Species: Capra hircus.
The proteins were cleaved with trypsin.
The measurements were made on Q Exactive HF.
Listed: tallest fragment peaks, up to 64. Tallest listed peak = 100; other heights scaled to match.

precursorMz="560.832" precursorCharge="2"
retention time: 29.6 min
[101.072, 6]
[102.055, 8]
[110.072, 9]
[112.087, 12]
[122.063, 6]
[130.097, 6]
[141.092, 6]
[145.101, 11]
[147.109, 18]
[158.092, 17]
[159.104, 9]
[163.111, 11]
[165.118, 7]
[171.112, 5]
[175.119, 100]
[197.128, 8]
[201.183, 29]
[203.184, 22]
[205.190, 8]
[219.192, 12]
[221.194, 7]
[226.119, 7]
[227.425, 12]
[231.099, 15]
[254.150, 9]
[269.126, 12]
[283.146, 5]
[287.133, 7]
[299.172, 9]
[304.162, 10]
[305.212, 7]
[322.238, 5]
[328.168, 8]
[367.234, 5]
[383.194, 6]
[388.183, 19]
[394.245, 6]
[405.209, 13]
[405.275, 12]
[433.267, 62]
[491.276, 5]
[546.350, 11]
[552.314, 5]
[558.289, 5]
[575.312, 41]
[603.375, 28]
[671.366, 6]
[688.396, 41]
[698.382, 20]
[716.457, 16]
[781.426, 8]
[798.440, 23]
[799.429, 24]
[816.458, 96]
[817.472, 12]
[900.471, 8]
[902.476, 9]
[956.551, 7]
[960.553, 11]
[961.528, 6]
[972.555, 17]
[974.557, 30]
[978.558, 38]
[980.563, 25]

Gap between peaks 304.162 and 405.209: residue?
The step is 101.047; threonine (T) has residue mass 101.048 and matches it.

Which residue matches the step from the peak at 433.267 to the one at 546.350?
The gap comes to 113.083. The residue that fits is leucine or isoleucine (L/I), residue mass 113.084.

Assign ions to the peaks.
y1 = 175.12 | y2 = 304.16 | y3 = 405.21 | y5 = 575.31 | y6 = 688.40 | b1 = 433.27 | b2 = 546.35 | b3 = 603.38 | b4 = 716.46 | y1-NH3 = 158.09 | y2-NH3 = 287.13 | y3-NH3 = 388.18 | y5-NH3 = 558.29 | y6-NH3 = 671.37 | a1 = 405.28 | precursor-NH3²⁺ = 552.31 | imm(Q) = 101.07 | imm(E) = 102.06 | imm(R-NH3) = 112.09 | tag ion = 305.21

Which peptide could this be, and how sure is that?
1. [+304.2054]-QLGLTER 98%

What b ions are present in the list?
b1, b2, b3 and b4.

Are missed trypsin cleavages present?
Count: 0.